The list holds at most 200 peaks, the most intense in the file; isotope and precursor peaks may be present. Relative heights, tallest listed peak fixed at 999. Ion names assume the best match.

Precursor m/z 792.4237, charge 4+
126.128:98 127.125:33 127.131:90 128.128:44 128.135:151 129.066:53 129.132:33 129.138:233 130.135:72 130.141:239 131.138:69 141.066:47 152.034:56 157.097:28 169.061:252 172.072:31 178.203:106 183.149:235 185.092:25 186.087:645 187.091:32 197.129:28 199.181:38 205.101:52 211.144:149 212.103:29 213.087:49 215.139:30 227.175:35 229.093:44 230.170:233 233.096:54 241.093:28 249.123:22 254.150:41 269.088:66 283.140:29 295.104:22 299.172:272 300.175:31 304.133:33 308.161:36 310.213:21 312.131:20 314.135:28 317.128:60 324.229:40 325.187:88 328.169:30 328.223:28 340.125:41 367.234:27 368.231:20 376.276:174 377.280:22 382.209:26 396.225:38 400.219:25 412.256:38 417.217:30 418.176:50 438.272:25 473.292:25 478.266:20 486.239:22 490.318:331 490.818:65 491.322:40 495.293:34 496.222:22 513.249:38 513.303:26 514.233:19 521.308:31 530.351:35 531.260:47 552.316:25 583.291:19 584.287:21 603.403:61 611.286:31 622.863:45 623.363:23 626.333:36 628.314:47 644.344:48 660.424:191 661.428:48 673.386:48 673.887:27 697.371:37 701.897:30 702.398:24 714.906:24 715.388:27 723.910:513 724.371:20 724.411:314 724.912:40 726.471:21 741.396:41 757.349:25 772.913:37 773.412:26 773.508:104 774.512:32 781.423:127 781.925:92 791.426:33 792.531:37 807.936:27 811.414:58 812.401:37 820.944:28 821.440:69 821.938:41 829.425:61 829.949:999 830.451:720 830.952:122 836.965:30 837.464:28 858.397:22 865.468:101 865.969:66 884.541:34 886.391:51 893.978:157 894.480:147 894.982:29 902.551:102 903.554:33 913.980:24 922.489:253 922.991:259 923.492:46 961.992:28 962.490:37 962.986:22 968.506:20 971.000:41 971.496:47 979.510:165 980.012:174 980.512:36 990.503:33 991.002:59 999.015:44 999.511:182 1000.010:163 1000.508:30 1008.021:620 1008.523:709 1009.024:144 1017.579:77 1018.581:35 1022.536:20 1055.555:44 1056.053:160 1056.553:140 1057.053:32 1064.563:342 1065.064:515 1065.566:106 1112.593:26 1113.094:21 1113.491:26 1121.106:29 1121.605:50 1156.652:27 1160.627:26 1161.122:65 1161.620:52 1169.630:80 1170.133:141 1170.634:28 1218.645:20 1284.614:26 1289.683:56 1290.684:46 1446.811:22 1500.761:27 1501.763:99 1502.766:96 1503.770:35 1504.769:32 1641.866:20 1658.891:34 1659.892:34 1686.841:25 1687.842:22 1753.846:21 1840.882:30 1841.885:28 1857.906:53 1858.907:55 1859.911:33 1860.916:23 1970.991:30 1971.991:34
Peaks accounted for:
ion	m/z
tag reporter	126.128
tag reporter	127.125
tag reporter	127.131
tag reporter	128.128
tag reporter	128.135
internal GA	129.066
tag reporter	129.132
tag reporter	129.138
tag reporter	130.135
tag reporter	130.141
tag reporter	131.138
b2-NH3	169.061
internal GN	172.072
internal PI-CO	183.149
internal PD-CO	185.092
b2	186.087
b2 iso1	187.091
internal LT-H2O	197.129
internal IL-CO	199.181
internal TM-CO	205.101
internal PI	211.144
internal NP	212.103
internal PD	213.087
internal LT	215.139
internal IL	227.175
internal GNG	229.093
tag ion	230.170
internal TM	233.096
internal ANP	283.140
b3	299.172
b3 iso1	300.175
internal TMA	304.133
internal ILT-H2O	310.213
internal PDT	314.135
internal MAN	317.128
internal PII	324.229
internal NPI	325.187
internal ILT	328.223
y1	376.276
y1 iso1	377.280
internal ANPI	396.225
b4	412.256
internal LTMA	417.217
internal TMAN	418.176
internal NPII	438.272
y2-NH3	473.292
y2	490.318
y2 iso1	491.322
b5-H2O	495.293
b5	513.303
internal PIIGNG	552.316
y3	603.403
y9^2	622.863
y9^2 iso1	623.363
b6-H2O	626.333
b6	644.344
y4	660.424
y4 iso1	661.428
y10^2	673.386
y10^2 iso1	673.887
b7-H2O	697.371
y11-H2O^2	714.906
b7	715.388
y11^2	723.910
y11^2 iso1	724.411
y11^2 iso2	724.912
y12-NH3^2	772.913
y12-NH3^2 iso1	773.412
y5	773.508
y5 iso1	774.512
y12^2	781.423
y12^2 iso1	781.925
b8-H2O	811.414
b8-NH3	812.401
y13-H2O^2	820.944
y13-NH3^2	821.440
y13-NH3^2 iso1	821.938
b8	829.425
y13^2	829.949
y13^2 iso1	830.451
y13^2 iso2	830.952
y14^2	865.468
y14^2 iso1	865.969
y6-H2O	884.541
y15^2	893.978
y15^2 iso1	894.480
y15^2 iso2	894.982
y6	902.551
y6 iso1	903.554
y16-NH3^2	913.980
y16^2	922.489
y16^2 iso1	922.991
y16^2 iso2	923.492
y17-NH3^2	971.000
y17-NH3^2 iso1	971.496
y17^2	979.510
y17^2 iso1	980.012
y17^2 iso2	980.512
y18-H2O^2	999.015
y18-NH3^2	999.511
y18-NH3^2 iso1	1000.010
y18-NH3^2 iso2	1000.508
y18^2	1008.021
y18^2 iso1	1008.523
y18^2 iso2	1009.024
y7	1017.579
y7 iso1	1018.581
b10-NH3	1022.536
y19-H2O^2	1055.555
y19-NH3^2	1056.053
y19-NH3^2 iso1	1056.553
y19-NH3^2 iso2	1057.053
y19^2	1064.563
y19^2 iso1	1065.064
y19^2 iso2	1065.566
y20-NH3^2	1112.593
y20-NH3^2 iso1	1113.094
y20^2	1121.106
y20^2 iso1	1121.605
y8-NH3	1156.652
y21-H2O^2	1160.627
y21-NH3^2	1161.122
y21-NH3^2 iso1	1161.620
y21^2	1169.630
y21^2 iso1	1170.133
y21^2 iso2	1170.634
y11	1446.811
y13-NH3	1641.866
y13	1658.891
y13 iso1	1659.892
First choice: GQILTMANPIIGNGGAPDTTARDELGLNK[+229.1629] (prob. 0.99)
Molecular formula: C132[13C]4H229N38[15N]O45S; Theoretical neutral mass: 3165.6655 Da; Matched intensity: 85%; Cleavages seen: 26 of 28; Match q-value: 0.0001; Protein: Carbamoyl-phosphate synthase [ammonia], mitochondrial (Cps1, Q8C196); Observed mass: 3165.666 Da

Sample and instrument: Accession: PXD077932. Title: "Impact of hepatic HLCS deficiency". Organism of origin: Mus musculus. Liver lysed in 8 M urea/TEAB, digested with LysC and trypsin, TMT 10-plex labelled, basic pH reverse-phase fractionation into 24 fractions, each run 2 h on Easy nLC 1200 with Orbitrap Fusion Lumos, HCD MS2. Sample details: run type: fraction series; material: liver; genotype: Hlcs floxed; time: 24 h fasted; tmt mix: eGFP-injected control and iCre-injected Hlcs liver knockout; fraction: 2. The enzyme used for digestion was trypsin. Data were collected with HCD fragmentation on Orbitrap Fusion Lumos.